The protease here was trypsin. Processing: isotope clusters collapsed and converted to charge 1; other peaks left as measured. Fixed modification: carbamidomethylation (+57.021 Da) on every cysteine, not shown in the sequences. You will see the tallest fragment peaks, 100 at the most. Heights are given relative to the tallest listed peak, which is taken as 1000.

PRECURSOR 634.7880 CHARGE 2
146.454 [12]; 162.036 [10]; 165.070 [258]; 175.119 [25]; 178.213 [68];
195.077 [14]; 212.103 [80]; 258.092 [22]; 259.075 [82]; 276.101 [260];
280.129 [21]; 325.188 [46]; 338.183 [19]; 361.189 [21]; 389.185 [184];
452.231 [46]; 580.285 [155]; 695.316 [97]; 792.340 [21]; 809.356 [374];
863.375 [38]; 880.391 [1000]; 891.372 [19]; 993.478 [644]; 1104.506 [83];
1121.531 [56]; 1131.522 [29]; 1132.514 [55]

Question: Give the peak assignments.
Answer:
175.119,y1
338.183,y2
452.231,y3
580.285,y4
695.316,y5
809.356,y6
880.391,y7
993.478,y8
1121.531,y9
276.101,b2
389.185,b3
1104.506,y9-NH3
212.103,b2-CH4SO
258.092,b2-H2O
259.075,b2-NH3
325.188,b3-CH4SO
361.189,a3

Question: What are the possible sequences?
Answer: M[+15.9949]QIANDQNYR
Certainty: 99%